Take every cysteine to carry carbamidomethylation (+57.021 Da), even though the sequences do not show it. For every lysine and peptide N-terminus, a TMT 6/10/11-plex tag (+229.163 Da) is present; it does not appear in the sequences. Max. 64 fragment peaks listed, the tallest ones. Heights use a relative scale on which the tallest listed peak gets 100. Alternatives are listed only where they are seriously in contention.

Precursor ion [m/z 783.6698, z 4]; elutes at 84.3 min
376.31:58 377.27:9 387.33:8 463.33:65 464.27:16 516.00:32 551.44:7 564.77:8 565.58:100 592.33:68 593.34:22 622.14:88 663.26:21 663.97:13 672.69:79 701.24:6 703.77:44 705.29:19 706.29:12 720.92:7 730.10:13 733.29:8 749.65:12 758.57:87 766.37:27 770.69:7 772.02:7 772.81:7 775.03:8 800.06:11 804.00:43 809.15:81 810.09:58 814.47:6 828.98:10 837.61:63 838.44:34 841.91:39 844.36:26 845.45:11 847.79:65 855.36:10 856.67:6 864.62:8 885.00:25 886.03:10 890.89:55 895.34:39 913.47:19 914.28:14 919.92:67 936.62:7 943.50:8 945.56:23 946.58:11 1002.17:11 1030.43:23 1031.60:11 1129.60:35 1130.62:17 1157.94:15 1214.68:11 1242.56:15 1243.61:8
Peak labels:
y1 376.31
y2 463.33
y3 592.33
y4 705.29
y12^2 809.15
y13^2 837.61
y14^2 895.34
y15^2 945.56
y16^2 1002.17
b5 844.36
b6 1030.43
b7 1129.60
b8 1242.56
b11^2 758.57
b18^2 1157.94
y12-H2O^2 800.06
y15-H2O^2 936.62
y1 M+1 377.27
y2 M+1 464.27
y3 M+1 593.34
b5 M+1 845.45
b7 M+1 1130.62
b8 M+1 1243.61
Best hit: EEDLQWVLTDGPNPPYMVLLESK - 90%
Mods: only the fixed ones
Formula: C137[13C]8H225N29[15N]2O43S
Error: +6.3 ppm
Cleavages seen: 12 of 22
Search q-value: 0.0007
Protein match: Nicastrin (NCSTN, Q92542)
Protein positions: 79-101
Organism: Homo sapiens
Neutral mass: 3130.650 Da

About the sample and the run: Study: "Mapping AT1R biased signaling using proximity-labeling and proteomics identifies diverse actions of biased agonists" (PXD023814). This one is from Homo sapiens. Recorded for this sample: material: cells (streptavidin-enriched proximity-labeled proteins); genotype: doxycycline-inducible AT1R-APEX overexpression; extract: biotin-streptavidin enrichment; method: TMT multiplexed labeling, Orbitrap. Proteolysis: trypsin. Acquired with CID fragmentation. Fragment m/z values are accurate only to about 0.5.